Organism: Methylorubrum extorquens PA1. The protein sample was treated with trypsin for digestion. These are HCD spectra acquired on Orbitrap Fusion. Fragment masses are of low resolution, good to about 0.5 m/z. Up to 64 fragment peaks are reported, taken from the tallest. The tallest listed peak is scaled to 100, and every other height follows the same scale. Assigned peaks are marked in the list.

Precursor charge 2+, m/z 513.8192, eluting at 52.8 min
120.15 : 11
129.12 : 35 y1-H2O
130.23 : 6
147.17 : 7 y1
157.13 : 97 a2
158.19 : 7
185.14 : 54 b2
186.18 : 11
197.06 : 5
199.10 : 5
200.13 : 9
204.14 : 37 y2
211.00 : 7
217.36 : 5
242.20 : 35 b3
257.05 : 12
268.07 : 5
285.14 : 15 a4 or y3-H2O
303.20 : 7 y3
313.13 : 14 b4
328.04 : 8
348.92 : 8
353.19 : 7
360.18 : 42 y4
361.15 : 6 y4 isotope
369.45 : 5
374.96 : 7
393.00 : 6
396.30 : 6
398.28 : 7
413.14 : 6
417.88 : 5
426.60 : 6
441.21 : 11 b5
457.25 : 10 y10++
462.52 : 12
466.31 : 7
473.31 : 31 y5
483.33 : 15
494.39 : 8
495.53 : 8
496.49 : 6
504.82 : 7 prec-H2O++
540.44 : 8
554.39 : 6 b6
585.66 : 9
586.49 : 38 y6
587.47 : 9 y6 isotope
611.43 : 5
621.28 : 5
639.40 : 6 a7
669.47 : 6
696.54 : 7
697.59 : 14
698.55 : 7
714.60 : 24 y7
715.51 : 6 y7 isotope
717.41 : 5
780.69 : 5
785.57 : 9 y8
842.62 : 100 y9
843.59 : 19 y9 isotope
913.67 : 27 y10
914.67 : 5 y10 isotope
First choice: LAGAQLLGVGK
Match probability: 0.99
Explained intensity: 70% | Bonds covered: 10 of 10 | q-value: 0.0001 | Order taken from the database: none